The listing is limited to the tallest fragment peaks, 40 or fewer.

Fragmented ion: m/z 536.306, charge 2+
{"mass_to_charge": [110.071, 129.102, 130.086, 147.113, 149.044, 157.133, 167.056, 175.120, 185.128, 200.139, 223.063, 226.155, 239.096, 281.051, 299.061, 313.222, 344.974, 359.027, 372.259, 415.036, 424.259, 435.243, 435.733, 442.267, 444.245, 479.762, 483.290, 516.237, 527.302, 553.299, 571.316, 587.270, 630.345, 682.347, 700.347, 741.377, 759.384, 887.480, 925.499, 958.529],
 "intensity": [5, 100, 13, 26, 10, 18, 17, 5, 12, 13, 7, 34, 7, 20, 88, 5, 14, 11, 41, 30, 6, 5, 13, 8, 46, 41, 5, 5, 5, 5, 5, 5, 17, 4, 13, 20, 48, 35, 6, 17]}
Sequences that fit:
#1 LAKEEEPKK - 99%
PTMs: none
Chemical formula: C47H82N12O16
Calculated monoisotopic mass: 1070.5972 Da
Protein: MICOS complex subunit Mic27 (Apool, Q78IK4)
Protein's organism: Mus musculus
Ion assignments: 129.102 y1-H2O; 130.086 y1-NH3; 147.113 y1; 157.133 a2; 185.128 b2; 200.139 AK internal; 226.155 PK internal; 313.222 b3; 372.259 y3; 424.259 b4-H2O; 435.243 y7-H2O(2+); 435.733 y7-NH3(2+); 442.267 b4; 444.245 y7(2+); 479.762 y8(2+); 483.290 y4-H2O; 527.302 p-H2O(2+); 553.299 b5-H2O; 630.345 y5; 682.347 b6-H2O; 700.347 b6; 741.377 y6-H2O; 759.384 y6; 887.480 y7; 925.499 b8; 958.529 y8

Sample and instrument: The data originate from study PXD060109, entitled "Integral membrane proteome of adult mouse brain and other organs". This sample is of Mus musculus origin. Recorded for this sample: genotype: wild type; material: lung; extract: integral membrane fraction (carbonate-extracted); time: adult. The enzyme used for digestion was trypsin.